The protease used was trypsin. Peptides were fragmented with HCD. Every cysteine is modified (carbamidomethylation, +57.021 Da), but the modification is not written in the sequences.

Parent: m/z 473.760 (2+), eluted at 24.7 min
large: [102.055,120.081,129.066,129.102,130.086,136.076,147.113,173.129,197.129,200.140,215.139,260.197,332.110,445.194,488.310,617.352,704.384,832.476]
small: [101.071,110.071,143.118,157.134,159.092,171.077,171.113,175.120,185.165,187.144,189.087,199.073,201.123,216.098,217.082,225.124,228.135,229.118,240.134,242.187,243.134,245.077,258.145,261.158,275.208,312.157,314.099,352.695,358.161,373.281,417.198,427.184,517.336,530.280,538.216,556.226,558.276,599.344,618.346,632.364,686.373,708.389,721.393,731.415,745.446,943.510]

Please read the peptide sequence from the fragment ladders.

The precursor, m/z 473.760 with charge state 2+, has neutral mass 945.505 Da.

y ladder as read from the C-terminus, with water plus a proton (19.018) as the base:
y1 147.113: +128.095 = K
y2 260.197: +113.084 = L/I
y3 373.281: +113.084 = L/I
y4 488.310: +115.029 = D
y5 617.352: +129.042 = E
y6 704.384: +87.032 = S
Step from the last y ion to MH+: 242.13 = maybe E + L/I, or K + N; order not shown

Partial sequence: [gap 242.13]SEDLLK. Each L may be isoleucine.

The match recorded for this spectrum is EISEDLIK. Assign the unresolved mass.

242.13: EI, 242.127 by calculation
Calculated mass 945.502 Da; observed 945.505 Da.

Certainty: 98%
Peak assignments: 102.055 = a1 | 129.102 = y1-H2O | 130.086 = y1-NH3 | 147.113 = y1 | 173.129 = int. IS-CO | 189.087 = int. SE-CO | 199.073 = int. SE-H2O | 201.123 = int. IS | 215.139 = a2 | 217.082 = int. SE | 225.124 = b2-H2O | 229.118 = int. DL | 242.187 = y2-H2O | 243.134 = b2 | 245.077 = int. ED | 260.197 = y2 | 312.157 = b3-H2O | 314.099 = int. SED-H2O | 332.110 = int. SED | 352.695 = y6^2 | 358.161 = int. EDL | 373.281 = y3 | 445.194 = int. ISED | 488.310 = y4 | 556.226 = b5-H2O | 599.344 = y5-H2O | 617.352 = y5 | 686.373 = y6-H2O | 704.384 = y6
Looks chimeric with: LGSISQSIDEIKK, charge 3, m/z 473.27; its peaks: 171.113 = b2 | 258.145 = b3 | 275.208 = y2 | 517.336 = y4 | 632.364 = y5 | 745.446 = y6 | 832.476 = y7